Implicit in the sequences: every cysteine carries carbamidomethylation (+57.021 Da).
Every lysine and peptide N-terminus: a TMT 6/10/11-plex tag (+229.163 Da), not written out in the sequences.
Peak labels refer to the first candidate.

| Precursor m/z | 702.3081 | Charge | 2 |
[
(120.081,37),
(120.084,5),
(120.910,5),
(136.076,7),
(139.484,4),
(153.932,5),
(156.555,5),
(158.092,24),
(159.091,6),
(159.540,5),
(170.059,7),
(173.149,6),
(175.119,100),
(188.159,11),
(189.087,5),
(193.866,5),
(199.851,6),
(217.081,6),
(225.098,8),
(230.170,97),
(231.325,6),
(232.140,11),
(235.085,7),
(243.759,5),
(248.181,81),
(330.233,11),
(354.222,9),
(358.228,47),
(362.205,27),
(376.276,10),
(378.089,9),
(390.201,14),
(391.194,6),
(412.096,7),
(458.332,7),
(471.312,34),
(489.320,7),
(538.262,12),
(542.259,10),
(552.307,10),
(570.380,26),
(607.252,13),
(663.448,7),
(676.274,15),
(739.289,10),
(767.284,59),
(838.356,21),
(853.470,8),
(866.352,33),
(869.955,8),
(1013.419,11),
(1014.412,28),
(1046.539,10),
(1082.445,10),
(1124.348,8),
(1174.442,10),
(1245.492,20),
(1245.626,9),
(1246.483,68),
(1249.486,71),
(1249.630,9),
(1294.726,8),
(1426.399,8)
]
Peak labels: 120.081 imm. F; 158.092 y(1)-NH3; 175.119 y(1); 230.170 tag ion; 362.205 a(1); 378.089 internal CGC; 390.201 b(1); 391.194 y(3); 538.262 y(4); 607.252 b(3); 739.289 a(4); 767.284 b(4); 838.356 a(5); 866.352 b(5); 1013.419 b(6); 1014.412 y(8); 1082.445 b(7)-H2O
Likeliest peptide: CCGCVFSER
Certainty: 99%
Modifications: only the fixed ones
Chemical formula: C53[13C]4H91N16[15N]O18S3
Calculated mass: 1402.5995 Da
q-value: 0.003
From protein: Replication termination factor 2 (RTF2, Q9BY42)
Location: 139-147
Observed mass: 1402.602 Da
Residues whose order the peaks leave open: C2-G3, S7-E8

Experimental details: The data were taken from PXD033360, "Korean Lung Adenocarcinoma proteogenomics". Species sampled: Homo sapiens. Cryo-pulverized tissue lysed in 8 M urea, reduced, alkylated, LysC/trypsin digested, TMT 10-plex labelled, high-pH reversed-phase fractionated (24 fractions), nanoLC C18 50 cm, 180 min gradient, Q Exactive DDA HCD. Experimental condition: material: lung tissue; clinical group: never-smoker lung adenocarcinoma without EGFR or ALK alteration; extract: tryptic peptides, high-pH reversed-phase fraction, global proteome; fraction: 5. Protease used: trypsin. Instrument: Q Exactive, HCD.